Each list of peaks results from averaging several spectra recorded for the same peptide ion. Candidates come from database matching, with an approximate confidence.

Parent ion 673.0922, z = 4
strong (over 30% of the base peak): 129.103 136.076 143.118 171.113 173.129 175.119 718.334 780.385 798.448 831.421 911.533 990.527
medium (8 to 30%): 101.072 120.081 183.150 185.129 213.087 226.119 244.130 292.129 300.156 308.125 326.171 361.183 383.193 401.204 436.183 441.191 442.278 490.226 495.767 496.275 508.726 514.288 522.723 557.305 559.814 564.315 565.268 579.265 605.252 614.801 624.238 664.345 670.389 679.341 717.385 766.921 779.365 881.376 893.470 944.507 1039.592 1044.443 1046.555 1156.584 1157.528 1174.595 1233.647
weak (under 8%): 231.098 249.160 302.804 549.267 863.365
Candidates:
1. AGNDHEKEYLVTVDKPITDEFIR | 99%
Elemental formula: C119H185N31O40 | Calculated mass: 2688.3395 Da | Matched intensity: 33% | Bonds covered: 13 of 22
Explained peaks: 101.072 [a2+]; 120.081 [imm. F]; 136.076 [imm. Y]; 175.119 [y1+]; 441.191 [b8++]; 495.767 [y8++]; 522.723 [b9++]; 559.814 [y9++]; 564.315 [y4+]; 579.265 [b10++]; 624.238 [b6+]; 679.341 [y5+]; 717.385 [y12++]; 766.921 [y13++]; 780.385 [y6+]; 863.365 [b8-H2O+]; 881.376 [b8+]; 893.470 [y7+]; 990.527 [y8+]; 1044.443 [b9+]; 1157.528 [b10+]; 1233.647 [y10+]

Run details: Sampled organism(s): Escherichia coli. Fragmentation used: HCD.